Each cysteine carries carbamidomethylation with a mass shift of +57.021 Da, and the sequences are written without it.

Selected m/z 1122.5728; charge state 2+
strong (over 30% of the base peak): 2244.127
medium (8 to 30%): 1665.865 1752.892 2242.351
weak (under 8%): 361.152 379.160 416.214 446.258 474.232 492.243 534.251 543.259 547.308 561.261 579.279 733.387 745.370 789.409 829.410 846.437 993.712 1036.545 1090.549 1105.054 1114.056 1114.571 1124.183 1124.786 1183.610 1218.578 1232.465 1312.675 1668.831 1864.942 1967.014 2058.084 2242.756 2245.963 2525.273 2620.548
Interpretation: YNTISPLGSGAFGFVWTAVEK [99%]
Calculated mass: 2243.1263 Da
Intensity explained: 74%
Protein: PAS domain-containing serine/threonine-protein kinase (Pask, Q8CEE6)
Species: Mus musculus
Stretches of unproven order: Y1-N2, P6-L7, S9-A11, G13-V15, A18-K21
Assignments: y4 at 446.258 | y5 at 547.308 | y6 at 733.387 | y9 at 1036.545 | y10 at 1183.610 | y16 at 1665.865 | y17 at 1752.892 | y19 at 1967.014 | b3 at 379.160 | b4 at 492.243 | b5 at 579.279 | b7 at 789.409 | b8 at 846.437 | b3-H2O at 361.152 | b4-H2O at 474.232 | b5-H2O at 561.261 | b8-NH3 at 829.410 | parent-NH3++ at 1114.056 | parent at 2244.127 | int(NTIS) at 416.214

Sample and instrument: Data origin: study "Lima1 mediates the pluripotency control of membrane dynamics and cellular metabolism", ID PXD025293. The sample is from Mus musculus. The study examines the role of Lima1 in mouse embryos and pluripotent stem cells, including its control by the naive pluripotency circuit and its function in membrane blebbing and mitochondrial energetics. This proteomics dataset identifies potential Lima1 interactors by proximity-dependent biotinylation followed by enrichment of biotinylated peptides. Recorded for this sample: treatment: proximity-dependent biotinylation of Lima1 interactors; extract: anti-biotin antibody enrichment of biotinylated peptides. The protease here was trypsin. Spectra from timsTOF Pro. Processing: isotope clusters collapsed and converted to charge 1; other peaks left as measured.